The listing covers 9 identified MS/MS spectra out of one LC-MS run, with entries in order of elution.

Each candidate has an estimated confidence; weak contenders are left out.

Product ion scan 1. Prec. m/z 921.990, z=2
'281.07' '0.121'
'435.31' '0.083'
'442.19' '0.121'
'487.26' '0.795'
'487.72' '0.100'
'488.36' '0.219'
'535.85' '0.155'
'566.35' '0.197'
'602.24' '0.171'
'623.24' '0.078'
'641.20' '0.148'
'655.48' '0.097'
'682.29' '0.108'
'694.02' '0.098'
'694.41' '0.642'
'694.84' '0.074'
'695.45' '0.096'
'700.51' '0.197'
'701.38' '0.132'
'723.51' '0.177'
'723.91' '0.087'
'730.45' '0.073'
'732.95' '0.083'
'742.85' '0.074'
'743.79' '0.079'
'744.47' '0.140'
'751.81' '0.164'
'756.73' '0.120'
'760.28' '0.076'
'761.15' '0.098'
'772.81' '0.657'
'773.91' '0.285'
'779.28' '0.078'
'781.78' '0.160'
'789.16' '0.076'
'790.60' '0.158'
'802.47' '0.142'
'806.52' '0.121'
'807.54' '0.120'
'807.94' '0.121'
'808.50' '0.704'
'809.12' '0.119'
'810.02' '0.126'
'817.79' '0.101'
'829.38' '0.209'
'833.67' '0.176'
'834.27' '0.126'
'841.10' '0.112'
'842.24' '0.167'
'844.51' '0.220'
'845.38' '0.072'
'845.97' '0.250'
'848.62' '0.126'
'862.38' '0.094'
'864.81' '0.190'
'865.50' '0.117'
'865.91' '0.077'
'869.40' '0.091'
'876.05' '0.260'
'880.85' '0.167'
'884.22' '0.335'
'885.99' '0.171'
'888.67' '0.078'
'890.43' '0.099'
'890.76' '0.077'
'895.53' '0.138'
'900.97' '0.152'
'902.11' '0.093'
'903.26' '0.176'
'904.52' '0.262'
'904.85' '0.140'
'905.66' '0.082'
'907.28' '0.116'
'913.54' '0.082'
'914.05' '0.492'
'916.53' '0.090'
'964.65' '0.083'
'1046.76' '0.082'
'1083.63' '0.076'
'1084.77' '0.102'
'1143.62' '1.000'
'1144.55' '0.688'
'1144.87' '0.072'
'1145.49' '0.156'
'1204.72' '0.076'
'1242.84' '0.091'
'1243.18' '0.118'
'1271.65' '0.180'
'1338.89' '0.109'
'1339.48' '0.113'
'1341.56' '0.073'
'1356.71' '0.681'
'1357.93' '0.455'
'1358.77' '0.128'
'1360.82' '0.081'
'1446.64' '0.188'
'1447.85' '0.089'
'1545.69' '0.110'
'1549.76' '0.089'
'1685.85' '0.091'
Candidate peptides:
- GKIVSSGAPQTSKDGPTGR (99%)
Formula: C76H131N25O28
Matched intensity: 26%
Fragment matches: 487.26 (y5) | 602.24 (y6 +D) | 730.45 (y7 +K) | 1143.62 (y11) | 1271.65 (y13 +GA) | 723.51 (y15++ +SS) | 772.81 (y16++ +V) | 700.51 (b8) | 1356.71 (b14) | 1341.56 (y14-NH3) | 1144.55 (y11 iso1)

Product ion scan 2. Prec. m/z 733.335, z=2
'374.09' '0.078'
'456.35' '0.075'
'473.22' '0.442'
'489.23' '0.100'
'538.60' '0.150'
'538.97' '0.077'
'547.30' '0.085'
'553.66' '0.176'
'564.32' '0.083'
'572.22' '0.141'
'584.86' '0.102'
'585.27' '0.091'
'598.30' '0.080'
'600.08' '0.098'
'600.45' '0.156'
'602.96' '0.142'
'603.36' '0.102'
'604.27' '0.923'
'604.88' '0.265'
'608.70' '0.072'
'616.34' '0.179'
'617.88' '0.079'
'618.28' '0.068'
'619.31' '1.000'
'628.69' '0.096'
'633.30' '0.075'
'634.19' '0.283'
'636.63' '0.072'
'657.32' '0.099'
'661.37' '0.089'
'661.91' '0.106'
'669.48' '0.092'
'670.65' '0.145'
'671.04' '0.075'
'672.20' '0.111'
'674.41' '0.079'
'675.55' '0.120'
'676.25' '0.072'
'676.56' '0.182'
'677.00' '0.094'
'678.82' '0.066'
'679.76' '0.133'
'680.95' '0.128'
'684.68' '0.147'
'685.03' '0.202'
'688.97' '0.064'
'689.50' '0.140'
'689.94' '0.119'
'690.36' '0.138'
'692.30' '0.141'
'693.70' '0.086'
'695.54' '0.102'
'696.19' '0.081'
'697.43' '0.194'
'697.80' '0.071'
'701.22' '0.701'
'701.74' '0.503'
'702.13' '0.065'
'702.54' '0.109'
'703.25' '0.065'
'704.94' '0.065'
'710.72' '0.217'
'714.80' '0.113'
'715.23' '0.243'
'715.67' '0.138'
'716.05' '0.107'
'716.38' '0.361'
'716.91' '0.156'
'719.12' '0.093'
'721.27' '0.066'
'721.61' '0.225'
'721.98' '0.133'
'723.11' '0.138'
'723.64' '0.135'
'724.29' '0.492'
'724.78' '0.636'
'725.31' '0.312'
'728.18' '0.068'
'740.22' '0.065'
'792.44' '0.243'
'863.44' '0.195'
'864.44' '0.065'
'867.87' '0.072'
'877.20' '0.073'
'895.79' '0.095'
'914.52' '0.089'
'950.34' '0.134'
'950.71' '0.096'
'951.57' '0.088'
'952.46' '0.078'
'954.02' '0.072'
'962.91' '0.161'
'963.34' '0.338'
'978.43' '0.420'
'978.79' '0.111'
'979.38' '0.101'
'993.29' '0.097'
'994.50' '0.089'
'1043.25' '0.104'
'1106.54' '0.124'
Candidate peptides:
- (+42.01)-TDTKDAGM(+15.99)DAVQR (99%)
Formula: C57H96N18O25S
Matched intensity: 22%
Fragment matches: 473.22 (y4) | 792.44 (y7 +GM(+15.99)D) | 863.44 (y8 +A) | 978.43 (y9 +D) | 1106.54 (y10 +K) | 604.27 (y11++ +T) | 603.36 (b5) | 674.41 (b6 +A) | 993.29 (b9 +GM(+15.99)D) | 456.35 (y4-NH3) | 585.27 (b5-H2O) | 657.32 (b6-NH3) | 724.78 (p-H2O++) | 864.44 (y8 iso1)

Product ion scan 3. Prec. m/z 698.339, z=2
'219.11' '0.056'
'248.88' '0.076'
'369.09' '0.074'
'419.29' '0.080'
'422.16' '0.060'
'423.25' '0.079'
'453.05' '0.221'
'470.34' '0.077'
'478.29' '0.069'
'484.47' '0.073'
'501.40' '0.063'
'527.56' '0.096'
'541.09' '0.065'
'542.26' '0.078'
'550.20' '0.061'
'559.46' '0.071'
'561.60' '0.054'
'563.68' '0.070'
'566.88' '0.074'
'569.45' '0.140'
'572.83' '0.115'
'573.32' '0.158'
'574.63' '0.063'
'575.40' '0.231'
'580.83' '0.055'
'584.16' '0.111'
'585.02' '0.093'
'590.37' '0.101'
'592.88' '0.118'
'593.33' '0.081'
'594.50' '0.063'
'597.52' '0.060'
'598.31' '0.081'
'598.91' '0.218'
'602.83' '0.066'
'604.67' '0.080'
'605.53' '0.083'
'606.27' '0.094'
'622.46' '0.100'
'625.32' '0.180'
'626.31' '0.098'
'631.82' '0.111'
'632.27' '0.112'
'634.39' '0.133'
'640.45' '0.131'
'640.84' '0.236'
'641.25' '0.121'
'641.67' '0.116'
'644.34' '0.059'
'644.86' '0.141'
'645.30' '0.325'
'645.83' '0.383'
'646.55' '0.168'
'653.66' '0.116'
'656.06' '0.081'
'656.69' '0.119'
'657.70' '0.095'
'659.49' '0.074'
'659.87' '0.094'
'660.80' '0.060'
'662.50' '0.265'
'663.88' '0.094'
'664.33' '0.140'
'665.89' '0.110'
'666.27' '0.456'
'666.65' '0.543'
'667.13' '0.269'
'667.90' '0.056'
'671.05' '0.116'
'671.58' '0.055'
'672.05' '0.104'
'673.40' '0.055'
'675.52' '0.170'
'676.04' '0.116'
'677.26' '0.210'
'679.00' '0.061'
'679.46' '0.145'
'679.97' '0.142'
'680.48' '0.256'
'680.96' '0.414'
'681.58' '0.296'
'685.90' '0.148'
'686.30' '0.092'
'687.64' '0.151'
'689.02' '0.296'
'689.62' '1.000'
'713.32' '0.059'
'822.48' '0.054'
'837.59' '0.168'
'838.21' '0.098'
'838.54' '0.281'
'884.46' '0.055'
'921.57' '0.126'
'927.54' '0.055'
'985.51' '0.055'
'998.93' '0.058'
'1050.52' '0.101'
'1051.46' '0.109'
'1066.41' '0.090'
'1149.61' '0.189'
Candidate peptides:
- M(+15.99)VVEDSLKDSEK (90%)
Formula: C57H98N14O24S
Matched intensity: 16%
Fragment matches: 478.29 (y4) | 606.27 (y5 +K) | 921.57 (y8 +DSL) | 1050.52 (y9 +E) | 1149.61 (y10 +V) | 575.40 (y10++) | 590.37 (b5) | 677.26 (b6 +S) | 219.11 (a2) | 689.62 (p-H2O++)

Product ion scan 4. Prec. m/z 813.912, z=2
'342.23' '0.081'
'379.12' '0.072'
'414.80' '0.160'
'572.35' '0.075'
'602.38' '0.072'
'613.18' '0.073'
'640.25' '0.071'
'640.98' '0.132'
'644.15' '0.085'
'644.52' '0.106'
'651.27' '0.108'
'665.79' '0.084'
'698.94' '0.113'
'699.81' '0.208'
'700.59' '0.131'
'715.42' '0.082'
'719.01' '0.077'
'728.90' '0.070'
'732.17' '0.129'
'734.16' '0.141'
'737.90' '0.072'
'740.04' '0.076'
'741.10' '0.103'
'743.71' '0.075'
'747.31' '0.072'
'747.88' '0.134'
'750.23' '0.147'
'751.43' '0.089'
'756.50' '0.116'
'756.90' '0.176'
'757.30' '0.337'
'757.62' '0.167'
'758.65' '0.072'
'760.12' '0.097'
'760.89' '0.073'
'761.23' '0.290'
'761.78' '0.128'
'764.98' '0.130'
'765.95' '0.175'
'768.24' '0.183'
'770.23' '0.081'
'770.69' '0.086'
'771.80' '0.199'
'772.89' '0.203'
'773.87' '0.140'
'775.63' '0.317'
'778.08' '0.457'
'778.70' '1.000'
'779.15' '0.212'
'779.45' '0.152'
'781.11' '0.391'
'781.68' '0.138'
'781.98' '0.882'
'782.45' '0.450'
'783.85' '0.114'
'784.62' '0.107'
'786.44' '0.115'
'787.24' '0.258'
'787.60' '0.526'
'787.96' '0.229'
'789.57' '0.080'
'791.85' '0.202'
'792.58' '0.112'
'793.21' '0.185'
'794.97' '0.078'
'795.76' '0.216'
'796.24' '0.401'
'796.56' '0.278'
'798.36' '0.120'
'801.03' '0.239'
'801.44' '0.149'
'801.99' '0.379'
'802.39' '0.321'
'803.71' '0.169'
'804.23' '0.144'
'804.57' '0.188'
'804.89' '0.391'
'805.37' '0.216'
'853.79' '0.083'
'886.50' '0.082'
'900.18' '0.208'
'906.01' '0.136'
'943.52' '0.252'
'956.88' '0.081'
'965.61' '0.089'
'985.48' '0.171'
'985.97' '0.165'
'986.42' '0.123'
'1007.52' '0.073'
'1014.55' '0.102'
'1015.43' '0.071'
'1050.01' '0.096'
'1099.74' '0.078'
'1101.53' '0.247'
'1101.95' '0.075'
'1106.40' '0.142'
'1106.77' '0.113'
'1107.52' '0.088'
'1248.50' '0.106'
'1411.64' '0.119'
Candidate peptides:
- SKYM(+15.99)SAGEIENILR (90%)
Formula: C69H115N19O24S
Matched intensity: 12%
Fragment matches: 644.52 (y5) | 757.30 (y6 +I) | 886.50 (y7 +E) | 943.52 (y8 +G) | 1014.55 (y9 +A) | 1101.53 (y10 +S) | 1248.50 (y11 +M(+15.99)) | 1411.64 (y12 +Y) | 379.12 (b3 +SKY) | 613.18 (b5 +M(+15.99)S) | 741.10 (b7 +AG) | 804.89 (p-H2O++) | 1015.43 (y9 iso1)

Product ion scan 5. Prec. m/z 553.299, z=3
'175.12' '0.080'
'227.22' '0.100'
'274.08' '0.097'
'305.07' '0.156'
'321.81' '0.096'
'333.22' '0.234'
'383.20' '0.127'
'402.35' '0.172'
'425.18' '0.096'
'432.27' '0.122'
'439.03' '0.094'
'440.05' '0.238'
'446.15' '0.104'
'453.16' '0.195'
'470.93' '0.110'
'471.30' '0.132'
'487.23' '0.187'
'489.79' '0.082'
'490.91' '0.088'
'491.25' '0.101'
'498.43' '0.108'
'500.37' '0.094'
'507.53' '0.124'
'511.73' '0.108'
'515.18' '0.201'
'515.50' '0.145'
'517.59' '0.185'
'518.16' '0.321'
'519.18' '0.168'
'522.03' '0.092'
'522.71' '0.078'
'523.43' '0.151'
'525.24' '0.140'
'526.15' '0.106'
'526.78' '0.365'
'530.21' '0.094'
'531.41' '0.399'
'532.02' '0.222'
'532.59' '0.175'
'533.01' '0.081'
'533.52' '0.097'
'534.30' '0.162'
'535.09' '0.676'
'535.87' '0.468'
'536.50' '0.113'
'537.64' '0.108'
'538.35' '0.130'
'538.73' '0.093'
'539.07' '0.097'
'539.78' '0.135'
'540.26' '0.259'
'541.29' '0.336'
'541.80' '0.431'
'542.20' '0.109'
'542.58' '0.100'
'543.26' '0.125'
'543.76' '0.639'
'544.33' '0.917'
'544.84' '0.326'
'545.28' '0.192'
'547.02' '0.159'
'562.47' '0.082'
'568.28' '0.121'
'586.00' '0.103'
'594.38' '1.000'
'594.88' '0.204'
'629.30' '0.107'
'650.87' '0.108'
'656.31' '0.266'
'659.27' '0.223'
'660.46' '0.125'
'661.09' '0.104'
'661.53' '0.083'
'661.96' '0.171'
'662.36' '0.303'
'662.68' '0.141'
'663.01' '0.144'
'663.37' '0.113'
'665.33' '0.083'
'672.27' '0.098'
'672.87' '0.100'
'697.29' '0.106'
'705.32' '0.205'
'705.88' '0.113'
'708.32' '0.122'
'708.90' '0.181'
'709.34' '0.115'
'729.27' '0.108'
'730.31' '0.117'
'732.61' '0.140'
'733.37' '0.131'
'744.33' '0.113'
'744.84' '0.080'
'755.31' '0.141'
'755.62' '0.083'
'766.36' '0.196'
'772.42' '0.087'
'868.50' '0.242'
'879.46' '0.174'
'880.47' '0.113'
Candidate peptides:
- ELDLSAKELQEQVR (99%)
Formula: C70H120N20O26
Matched intensity: 15%
Fragment matches: 175.12 (y1 +R) | 274.08 (y2 +V) | 402.35 (y3 +Q) | 531.41 (y4 +E) | 659.27 (y5 +Q) | 772.42 (y6 +L) | 515.50 (y8++ +KE) | 594.38 (y10++ +SA) | 650.87 (y11++ +L) | 471.30 (b4) | 629.30 (b6 +SA) | 500.37 (b9++ +KEL) | 660.46 (y5 iso1)

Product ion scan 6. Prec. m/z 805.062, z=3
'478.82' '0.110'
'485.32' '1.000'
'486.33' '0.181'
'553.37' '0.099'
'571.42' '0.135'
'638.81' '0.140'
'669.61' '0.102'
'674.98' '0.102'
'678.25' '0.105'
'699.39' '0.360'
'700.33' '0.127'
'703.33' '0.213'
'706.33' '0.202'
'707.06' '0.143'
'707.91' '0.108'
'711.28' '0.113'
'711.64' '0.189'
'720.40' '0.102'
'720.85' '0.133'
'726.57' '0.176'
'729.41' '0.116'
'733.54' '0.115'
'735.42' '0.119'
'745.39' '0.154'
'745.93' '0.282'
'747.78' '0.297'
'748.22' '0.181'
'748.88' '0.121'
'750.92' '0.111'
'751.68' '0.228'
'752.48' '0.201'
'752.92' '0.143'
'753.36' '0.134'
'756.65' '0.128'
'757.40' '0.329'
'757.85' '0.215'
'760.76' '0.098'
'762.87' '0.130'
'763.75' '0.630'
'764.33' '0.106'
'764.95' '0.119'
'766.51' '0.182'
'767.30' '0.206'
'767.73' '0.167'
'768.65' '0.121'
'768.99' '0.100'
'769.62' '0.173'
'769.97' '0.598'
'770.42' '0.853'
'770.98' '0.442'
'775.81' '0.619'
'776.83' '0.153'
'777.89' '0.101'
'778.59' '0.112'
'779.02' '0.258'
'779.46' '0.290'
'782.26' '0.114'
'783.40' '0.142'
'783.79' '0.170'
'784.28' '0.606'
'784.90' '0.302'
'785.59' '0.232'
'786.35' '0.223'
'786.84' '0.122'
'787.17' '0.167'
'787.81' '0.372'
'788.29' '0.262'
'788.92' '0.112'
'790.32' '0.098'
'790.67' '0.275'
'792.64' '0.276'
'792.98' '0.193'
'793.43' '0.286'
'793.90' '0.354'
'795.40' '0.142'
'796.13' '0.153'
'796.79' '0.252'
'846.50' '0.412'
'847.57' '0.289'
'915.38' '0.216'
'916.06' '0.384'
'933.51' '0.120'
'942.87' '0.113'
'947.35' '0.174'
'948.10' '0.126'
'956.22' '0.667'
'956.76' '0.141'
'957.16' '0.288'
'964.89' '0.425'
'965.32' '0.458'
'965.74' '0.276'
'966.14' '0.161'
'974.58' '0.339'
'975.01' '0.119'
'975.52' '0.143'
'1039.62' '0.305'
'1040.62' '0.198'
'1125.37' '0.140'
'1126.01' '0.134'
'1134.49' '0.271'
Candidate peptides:
- GSPYKAVGEDGNTYQFDVPQIK (90%)
Formula: C108H161N27O36
Matched intensity: 21%
Fragment matches: 485.32 (y4) | 699.39 (y6 +DV) | 846.50 (y7 +F) | 974.58 (y8 +Q) | 762.87 (y13++) | 757.40 (y20+++) | 703.33 (b7) | 638.81 (b13++) | 720.40 (b14++ +Y) | 784.28 (b15++ +Q) | 915.38 (b17++ +FD) | 965.32 (b18++ +V) | 486.33 (y4 iso1) | 700.33 (y6 iso1) | 847.57 (y7 iso1)

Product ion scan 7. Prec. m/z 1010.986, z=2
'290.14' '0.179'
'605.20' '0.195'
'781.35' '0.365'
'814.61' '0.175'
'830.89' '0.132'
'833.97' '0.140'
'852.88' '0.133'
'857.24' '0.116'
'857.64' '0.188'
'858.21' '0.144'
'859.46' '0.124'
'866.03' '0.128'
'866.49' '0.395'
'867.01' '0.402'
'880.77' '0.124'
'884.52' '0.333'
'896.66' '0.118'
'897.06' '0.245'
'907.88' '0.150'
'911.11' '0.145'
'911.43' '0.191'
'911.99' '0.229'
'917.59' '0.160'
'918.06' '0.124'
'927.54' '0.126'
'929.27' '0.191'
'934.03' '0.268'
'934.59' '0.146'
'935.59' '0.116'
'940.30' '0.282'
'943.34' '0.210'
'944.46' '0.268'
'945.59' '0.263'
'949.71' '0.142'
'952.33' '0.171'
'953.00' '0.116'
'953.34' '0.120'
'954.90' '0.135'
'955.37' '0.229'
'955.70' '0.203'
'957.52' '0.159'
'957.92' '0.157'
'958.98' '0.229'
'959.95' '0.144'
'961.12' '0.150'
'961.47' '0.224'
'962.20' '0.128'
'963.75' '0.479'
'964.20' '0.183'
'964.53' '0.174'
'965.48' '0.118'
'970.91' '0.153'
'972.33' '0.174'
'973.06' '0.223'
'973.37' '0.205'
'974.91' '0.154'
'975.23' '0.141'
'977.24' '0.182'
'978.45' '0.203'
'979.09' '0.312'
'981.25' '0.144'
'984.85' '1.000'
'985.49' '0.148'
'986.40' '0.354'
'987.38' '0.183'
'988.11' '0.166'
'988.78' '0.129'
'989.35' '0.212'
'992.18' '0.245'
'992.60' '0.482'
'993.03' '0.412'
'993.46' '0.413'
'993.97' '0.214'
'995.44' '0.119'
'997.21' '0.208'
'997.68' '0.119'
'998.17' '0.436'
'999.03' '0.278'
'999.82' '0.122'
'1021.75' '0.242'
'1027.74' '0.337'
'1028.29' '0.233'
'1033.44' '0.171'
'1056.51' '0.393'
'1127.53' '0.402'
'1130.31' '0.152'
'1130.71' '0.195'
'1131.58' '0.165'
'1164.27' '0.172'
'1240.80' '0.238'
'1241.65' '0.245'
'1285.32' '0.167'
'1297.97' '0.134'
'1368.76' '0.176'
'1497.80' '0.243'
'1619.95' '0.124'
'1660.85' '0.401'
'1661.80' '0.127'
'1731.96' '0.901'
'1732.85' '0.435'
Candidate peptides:
- NAEARDNLATAIQEYAPSS (99%)
Formula: C84H133N25O33
Matched intensity: 21%
Fragment matches: 290.14 (y3 +PSS) | 781.35 (y7) | 965.48 (y9 +AI) | 884.52 (b8) | 1056.51 (b10 +AT) | 1127.53 (b11 +A) | 1240.80 (b12 +I) | 1368.76 (b13 +Q) | 1497.80 (b14 +E) | 1660.85 (b15 +Y) | 1731.96 (b16 +A) | 927.54 (a9) | 866.49 (b8-H2O or b16++) | 1661.80 (b15 iso1) | 1732.85 (b16 iso1)

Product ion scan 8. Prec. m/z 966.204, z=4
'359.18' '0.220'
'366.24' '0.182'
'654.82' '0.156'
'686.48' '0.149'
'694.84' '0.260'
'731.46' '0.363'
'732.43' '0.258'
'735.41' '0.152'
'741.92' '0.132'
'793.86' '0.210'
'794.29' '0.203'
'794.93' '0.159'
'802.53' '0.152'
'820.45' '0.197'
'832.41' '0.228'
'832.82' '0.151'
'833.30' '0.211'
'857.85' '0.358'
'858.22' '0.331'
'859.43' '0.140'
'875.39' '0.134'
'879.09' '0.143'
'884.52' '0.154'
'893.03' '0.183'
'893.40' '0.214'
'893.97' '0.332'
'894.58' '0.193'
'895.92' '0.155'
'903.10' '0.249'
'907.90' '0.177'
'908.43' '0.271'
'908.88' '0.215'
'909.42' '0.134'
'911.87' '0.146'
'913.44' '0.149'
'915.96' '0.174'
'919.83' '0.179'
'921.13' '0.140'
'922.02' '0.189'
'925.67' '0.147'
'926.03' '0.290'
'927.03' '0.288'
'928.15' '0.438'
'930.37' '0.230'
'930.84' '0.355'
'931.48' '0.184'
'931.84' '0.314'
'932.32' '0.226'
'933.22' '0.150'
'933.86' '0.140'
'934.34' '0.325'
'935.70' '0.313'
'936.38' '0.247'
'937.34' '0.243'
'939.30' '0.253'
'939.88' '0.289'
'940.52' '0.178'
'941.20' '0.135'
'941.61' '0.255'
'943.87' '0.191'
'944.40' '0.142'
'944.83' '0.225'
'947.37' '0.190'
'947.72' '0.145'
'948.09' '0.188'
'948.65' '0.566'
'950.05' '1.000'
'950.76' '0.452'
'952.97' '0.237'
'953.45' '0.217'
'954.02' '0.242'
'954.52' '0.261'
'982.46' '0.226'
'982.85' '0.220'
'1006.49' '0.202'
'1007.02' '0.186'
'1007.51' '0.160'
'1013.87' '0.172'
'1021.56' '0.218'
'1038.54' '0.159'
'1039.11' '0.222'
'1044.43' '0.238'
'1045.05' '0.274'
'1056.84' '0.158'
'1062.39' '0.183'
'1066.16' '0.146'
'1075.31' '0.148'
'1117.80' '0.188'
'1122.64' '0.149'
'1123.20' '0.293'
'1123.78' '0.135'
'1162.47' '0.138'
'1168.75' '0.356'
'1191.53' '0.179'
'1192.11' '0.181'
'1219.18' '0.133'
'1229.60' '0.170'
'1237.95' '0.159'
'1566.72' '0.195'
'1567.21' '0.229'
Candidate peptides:
- TLMMSLQDDDQNAGTTQIIAKPTPNDDDTPFQPSR (90%)
Formula: C161H257N45O61S2
Matched intensity: 17%
Fragment matches: 359.18 (y3 +PSR) | 731.46 (y6 +PFQ) | 832.41 (y7 +T) | 947.37 (y8 +D) | 1062.39 (y9 +D) | 857.85 (y15++) | 950.05 (y17++ +IA) | 1006.49 (y18++ +I) | 926.03 (b17++) | 982.46 (b18++ +I) | 1039.11 (b19++ +I) | 1044.43 (y9-H2O)

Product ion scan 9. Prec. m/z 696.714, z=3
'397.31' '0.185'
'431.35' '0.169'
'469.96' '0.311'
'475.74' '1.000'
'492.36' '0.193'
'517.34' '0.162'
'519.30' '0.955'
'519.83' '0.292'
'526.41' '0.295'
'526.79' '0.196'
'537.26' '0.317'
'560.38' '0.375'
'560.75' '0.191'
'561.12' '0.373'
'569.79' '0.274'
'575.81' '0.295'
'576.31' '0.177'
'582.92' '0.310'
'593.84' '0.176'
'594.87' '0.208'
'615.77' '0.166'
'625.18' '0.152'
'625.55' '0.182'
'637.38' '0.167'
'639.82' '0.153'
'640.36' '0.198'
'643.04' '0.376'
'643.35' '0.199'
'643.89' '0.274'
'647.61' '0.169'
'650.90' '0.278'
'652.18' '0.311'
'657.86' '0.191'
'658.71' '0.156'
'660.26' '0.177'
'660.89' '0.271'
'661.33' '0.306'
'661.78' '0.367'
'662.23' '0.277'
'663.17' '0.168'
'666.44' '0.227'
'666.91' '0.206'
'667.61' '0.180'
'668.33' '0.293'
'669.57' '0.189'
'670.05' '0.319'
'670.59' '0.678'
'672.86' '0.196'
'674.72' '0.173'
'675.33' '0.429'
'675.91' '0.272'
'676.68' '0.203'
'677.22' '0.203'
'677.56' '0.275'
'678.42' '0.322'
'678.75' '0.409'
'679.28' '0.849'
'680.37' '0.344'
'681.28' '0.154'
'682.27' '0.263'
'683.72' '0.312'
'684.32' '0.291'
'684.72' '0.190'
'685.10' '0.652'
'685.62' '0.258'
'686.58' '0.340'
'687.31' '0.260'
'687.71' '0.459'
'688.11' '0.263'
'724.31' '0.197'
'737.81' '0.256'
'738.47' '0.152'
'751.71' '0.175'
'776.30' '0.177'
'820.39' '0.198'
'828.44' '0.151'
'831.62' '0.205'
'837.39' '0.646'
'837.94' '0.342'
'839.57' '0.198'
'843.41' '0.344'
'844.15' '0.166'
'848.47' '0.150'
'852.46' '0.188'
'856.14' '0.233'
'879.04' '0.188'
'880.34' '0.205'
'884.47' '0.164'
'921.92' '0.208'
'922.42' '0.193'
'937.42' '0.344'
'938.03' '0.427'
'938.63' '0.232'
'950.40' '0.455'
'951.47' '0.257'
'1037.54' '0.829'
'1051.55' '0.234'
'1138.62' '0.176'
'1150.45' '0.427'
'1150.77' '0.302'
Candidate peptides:
- TLTVPVNNVISPSYEEVVK (90%)
Formula: C94H154N22O31
Matched intensity: 23%
Fragment matches: 950.40 (y8) | 1037.54 (y9 +S) | 519.30 (y9++) | 1150.45 (y10 +I) | 575.81 (y10++) | 625.55 (y11++ +V) | 682.27 (y12++ +N) | 837.39 (y15++ +PVN) | 937.42 (y17++ +TV) | 469.96 (b9++) | 1051.55 (b10 +I) | 526.41 (b10++) | 1138.62 (b11 +S) | 569.79 (b11++) | 661.78 (b13++ +PS) | 921.92 (b17++) | 951.47 (y8 iso1)

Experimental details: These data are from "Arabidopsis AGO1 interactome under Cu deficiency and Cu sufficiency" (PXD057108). Sample organism: Arabidopsis thaliana. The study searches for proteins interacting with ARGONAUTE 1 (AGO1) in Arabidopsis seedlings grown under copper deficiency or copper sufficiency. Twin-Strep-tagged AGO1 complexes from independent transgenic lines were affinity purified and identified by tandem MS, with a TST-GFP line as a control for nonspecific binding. Seedlings grown 12 days on Cu-sufficient or Cu-deficient plates; TST-AGO1 complexes purified on Strep-Tactin XT; short SDS-PAGE, in-gel trypsin digestion, C18 desalting; nanoLC C18 60 min gradient, Orbitrap Fusion positive DDA Top50 with CID ion-trap MS/MS. Sample conditions: strain: Col-0; material: seedlings; time: 12 days growth; extract: Strep-Tactin affinity purification of TST-AGO1 complexes. For digestion, trypsin was used. Instrument used: Orbitrap Fusion. Fragmentation used: CID. MS2 resolution: low (0.5 m/z tolerance).